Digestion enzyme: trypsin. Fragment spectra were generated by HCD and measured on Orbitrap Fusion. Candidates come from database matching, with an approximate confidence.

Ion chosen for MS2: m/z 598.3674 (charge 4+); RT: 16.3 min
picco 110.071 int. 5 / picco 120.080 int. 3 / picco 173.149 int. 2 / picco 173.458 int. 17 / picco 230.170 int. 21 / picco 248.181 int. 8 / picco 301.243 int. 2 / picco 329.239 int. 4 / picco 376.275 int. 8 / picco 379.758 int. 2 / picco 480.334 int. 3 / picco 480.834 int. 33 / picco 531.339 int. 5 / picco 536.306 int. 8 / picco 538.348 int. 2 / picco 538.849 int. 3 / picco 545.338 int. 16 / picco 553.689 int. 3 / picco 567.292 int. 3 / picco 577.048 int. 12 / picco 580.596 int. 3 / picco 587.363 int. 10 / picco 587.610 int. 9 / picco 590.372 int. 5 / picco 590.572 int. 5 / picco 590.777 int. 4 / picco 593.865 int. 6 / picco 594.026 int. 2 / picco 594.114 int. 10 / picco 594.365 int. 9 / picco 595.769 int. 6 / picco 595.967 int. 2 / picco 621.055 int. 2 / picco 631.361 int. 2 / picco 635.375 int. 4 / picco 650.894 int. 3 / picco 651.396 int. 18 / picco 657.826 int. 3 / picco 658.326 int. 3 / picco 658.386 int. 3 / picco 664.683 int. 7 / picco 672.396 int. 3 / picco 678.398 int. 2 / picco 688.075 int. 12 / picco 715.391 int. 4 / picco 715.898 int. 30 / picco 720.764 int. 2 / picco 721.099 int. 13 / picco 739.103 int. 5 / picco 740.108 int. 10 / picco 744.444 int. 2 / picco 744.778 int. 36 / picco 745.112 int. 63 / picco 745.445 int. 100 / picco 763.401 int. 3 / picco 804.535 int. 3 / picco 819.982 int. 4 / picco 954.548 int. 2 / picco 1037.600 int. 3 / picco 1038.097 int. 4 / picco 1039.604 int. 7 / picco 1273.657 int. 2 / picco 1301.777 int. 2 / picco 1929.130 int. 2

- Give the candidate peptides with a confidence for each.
  (tmt)-VNSTTK(tmt)PEDGGLK(tmt)K(tmt)
Reliability: 0.99

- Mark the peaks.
  y5 2+ 480.834; b9 2+ 715.898; intact tag 230.170; y8 2+ 651.396; b6 2+ 545.338; y13 3+ 688.075; parent-NH3 4+ 594.114; y10 3+ 587.363; parent-NH3 4+ isotope 594.365; y1 376.275; b7 2+ 593.865; b1 329.239; b8 2+ 658.386; b13 3+ 672.396; y6 2+ isotope 538.849; y9 3+ 553.689; y11 3+ 621.055; y6 2+ 538.348; y8 1301.777; b4 631.361; a1 301.243

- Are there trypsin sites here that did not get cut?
  No cut occurred after K13, so the count is 1.

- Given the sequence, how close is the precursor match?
  The theoretical value, m/z 598.3661, yields a relative error of +2.2 ppm.

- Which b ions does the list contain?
  b1, b4, b6, b7, b8, b9 and b13.